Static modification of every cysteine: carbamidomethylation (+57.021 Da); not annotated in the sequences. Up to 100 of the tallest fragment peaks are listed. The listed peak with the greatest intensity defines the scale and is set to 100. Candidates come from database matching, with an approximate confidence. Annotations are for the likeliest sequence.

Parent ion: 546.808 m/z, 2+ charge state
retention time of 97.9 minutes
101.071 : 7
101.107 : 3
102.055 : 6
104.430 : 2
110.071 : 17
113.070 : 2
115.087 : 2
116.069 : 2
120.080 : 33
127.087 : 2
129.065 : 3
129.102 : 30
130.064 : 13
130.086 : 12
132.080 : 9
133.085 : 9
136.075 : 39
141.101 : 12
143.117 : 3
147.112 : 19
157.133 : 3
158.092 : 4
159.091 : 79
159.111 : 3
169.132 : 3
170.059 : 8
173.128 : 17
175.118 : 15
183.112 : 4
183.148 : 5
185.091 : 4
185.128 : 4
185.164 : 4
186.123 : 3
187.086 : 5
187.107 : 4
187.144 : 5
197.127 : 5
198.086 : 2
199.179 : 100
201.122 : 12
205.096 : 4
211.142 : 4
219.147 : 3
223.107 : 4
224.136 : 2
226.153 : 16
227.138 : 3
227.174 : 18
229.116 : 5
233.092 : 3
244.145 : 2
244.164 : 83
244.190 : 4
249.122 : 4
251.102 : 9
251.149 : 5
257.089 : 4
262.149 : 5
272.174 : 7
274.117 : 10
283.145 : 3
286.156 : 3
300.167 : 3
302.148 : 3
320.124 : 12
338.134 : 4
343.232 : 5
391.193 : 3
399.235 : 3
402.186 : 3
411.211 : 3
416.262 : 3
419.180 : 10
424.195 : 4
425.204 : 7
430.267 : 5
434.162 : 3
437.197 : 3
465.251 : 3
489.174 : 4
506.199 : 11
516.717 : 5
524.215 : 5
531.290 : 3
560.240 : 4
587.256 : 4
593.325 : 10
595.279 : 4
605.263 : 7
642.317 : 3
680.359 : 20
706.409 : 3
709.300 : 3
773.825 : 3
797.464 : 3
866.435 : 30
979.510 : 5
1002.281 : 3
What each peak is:
- 101.107: K immonium
- 129.102: y1-H2O
- 130.086: y1-NH3
- 136.075: Y immonium
- 147.112: y1
- 159.091: W immonium
- 159.111: int SV-CO
- 169.132: int VP-CO
- 187.107: int SV
- 197.127: int VP
- 199.179: a2
- 223.107: int SY-CO
- 226.153: y2-H2O
- 227.138: y2-NH3
- 227.174: b2
- 233.092: int SY-H2O
- 244.164: y2
- 251.102: int SY
- 272.174: int LW-CO
- 274.117: int WS
- 300.167: int LW
- 320.124: int SYS-H2O
- 338.134: int SYS
- 343.232: y3
- 425.204: y7-NH3²⁺
- 430.267: y4
- 524.215: int WSYS
- 593.325: y5
- 680.359: y6
- 866.435: y7
- 979.510: y8
Candidate: LLWSYSVPK - 99%
PTMs: none; Formula: C54H81N11O13; Calculated monoisotopic mass: 1091.6015 Da; Intensity explained: 60%; Protein match: Rho family guanine nucleotide exchange factor (DASC09_039050, A0AAV5QNT5); Neutral mass: 1091.601 Da

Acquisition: Sampled organism(s): Saccharomycopsis capsularis. The peptides result from digestion with trypsin. Run on Q Exactive, fragmented with HCD.